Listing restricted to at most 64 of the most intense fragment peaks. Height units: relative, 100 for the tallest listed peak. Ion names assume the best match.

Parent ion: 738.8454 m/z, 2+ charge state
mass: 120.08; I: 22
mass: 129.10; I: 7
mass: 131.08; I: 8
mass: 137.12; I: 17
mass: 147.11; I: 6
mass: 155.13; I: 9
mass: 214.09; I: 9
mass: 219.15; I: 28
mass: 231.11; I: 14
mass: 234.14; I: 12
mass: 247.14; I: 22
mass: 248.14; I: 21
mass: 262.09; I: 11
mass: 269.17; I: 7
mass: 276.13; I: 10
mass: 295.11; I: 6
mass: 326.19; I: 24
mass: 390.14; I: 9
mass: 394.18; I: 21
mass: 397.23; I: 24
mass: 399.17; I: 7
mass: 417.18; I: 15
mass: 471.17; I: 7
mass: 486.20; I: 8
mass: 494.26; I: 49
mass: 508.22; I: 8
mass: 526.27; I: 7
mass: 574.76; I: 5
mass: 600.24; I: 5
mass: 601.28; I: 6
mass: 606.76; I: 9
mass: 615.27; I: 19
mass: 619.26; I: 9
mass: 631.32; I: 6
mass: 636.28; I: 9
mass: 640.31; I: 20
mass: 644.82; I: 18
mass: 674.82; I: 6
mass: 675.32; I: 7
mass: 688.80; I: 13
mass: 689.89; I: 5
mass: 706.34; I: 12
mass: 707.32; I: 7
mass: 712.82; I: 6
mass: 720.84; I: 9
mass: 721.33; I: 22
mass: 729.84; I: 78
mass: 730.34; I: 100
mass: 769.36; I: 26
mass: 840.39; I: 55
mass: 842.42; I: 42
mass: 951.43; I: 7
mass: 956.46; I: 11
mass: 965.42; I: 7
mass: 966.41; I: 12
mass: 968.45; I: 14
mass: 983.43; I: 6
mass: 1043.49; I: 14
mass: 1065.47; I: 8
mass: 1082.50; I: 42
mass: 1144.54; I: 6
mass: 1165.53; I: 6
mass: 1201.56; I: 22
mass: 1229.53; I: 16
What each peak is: {"147.11": "y1", "234.14": "y2", "494.26": "y4", "631.32": "y5", "842.42": "y7", "956.46": "y8", "1043.49": "y9", "1144.54": "y10", "1201.56": "y11", "601.28": "y11^2", "674.82": "y12^2", "276.13": "b2", "983.43": "b9", "129.10": "y1-18", "417.18": "b4-17", "965.42": "b9-18", "966.41": "b9-17", "248.14": "a2", "729.84": "precursor-18^2", "730.34": "precursor-17^2", "120.08": "F immonium", "675.32": "y12^2 M+1"}
Assignment: QFGTSNPNHPYSK - 0.90
Formula: C65H93N19O21
Calculated mass: 1475.6793 Da
Precursor mass error: -2.1 ppm
Intensity explained: 44%
Backbone bonds with an ion: 10 of 12
Measured neutral mass: 1475.676 Da

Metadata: Material from Drosophila melanogaster was analysed. Experimental condition: strain: S2R+; material: cells; silac mix: Hakai knockdown (heavy) vs lacZ control knockdown (light), forward. Digestion of the proteins employed trypsin. Mass spectrometer Q Exactive Plus, fragmentation HCD.